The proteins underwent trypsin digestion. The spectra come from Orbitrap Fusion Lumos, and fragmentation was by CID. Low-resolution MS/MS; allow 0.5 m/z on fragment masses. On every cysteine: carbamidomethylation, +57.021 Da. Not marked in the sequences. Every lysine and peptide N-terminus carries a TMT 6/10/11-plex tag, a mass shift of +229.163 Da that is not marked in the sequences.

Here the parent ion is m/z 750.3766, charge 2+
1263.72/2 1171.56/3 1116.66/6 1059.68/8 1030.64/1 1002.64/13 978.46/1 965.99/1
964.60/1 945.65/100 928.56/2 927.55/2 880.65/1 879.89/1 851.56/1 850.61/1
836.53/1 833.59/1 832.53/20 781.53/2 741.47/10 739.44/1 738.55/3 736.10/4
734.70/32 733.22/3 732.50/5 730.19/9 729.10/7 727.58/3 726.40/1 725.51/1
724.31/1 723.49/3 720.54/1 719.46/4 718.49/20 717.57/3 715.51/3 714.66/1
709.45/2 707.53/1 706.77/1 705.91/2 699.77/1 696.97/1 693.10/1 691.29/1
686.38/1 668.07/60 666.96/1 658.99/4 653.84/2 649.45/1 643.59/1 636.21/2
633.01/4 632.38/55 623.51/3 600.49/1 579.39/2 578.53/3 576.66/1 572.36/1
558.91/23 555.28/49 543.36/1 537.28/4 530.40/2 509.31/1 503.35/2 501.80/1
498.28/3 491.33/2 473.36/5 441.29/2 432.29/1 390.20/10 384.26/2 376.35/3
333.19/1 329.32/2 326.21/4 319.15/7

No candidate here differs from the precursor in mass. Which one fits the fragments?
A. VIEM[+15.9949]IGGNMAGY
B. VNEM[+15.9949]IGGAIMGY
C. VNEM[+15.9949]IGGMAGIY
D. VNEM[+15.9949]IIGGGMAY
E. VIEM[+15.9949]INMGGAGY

Answer D: VNEM[+15.9949]IIGGGMAY. In terms of matched b and y ions, the counts are 7 for A, 8 for B, 8 for C, 16 for D and 5 for E.

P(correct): 99%
Peak annotations:
384.26,y3
441.29,y4
498.28,y5
555.28,y6
781.53,y8
1171.56,y11
329.32,b1
719.46,b4
832.53,b5
945.65,b6
1002.64,b7
1059.68,b8
1116.66,b9
537.28,y6-H2O
741.47,parent-H2O^2
720.54,b4 M+1
833.59,b5 M+1